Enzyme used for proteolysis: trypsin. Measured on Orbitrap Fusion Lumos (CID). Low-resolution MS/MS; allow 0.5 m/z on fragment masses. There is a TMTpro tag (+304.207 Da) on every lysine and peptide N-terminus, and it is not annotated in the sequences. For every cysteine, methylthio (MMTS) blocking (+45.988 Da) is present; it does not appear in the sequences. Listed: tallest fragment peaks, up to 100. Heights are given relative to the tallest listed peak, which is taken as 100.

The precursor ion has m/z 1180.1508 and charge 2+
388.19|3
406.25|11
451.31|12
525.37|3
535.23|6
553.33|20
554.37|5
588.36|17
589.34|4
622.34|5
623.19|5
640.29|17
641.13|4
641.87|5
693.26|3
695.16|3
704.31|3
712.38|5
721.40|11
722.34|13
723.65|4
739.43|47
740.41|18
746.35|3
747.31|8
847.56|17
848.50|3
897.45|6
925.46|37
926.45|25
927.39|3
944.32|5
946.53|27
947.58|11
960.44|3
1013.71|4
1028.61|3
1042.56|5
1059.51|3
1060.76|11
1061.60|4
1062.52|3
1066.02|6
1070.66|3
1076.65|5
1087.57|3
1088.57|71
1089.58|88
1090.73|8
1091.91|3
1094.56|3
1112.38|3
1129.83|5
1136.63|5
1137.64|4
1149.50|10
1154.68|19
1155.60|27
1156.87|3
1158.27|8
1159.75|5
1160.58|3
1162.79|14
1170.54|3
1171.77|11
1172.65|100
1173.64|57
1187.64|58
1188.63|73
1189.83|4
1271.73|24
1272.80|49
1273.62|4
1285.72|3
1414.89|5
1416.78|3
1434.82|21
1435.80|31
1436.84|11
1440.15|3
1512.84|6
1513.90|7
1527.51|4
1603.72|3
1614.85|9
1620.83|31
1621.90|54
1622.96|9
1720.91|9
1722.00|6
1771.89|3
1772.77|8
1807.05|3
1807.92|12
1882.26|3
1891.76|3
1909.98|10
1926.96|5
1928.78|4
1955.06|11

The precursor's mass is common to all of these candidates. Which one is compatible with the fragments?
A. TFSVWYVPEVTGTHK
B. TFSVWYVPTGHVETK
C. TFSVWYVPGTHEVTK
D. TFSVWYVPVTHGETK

Select A (TFSVWYVPEVTGTHK). Matched ions (b and y): 19 for A, 14 for B, 14 for C and 15 for D.

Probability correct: 0.99
Ion assignments:
b1+	406.25
y1+	451.31
a2+	525.37
b2-H2O+	535.23
b2+	553.33
b2+ 13C	554.37
y2+	588.36
y2+ 13C	589.34
b3-H2O+	622.34
b3+	640.29
b3+ 13C	641.13
b4-H2O+	721.40
b4+	739.43
b4+ 13C	740.41
y4+	746.35
y5+	847.56
y5+ 13C	848.50
a5+	897.45
b5+	925.46
b5+ 13C	926.45
y6+	946.53
y6+ 13C	947.58
b6-H2O+	1070.66
b6+	1088.57
y8-H2O+	1154.68
y8-NH3+	1155.60
y8+	1172.65
y8+ 13C	1173.64
b7+	1187.64
y9+	1271.73
y10-H2O+	1416.78
y10+	1434.82
b10+	1512.84
b10+ 13C	1513.90
y11+	1620.83
b13+	1771.89
y13+	1807.05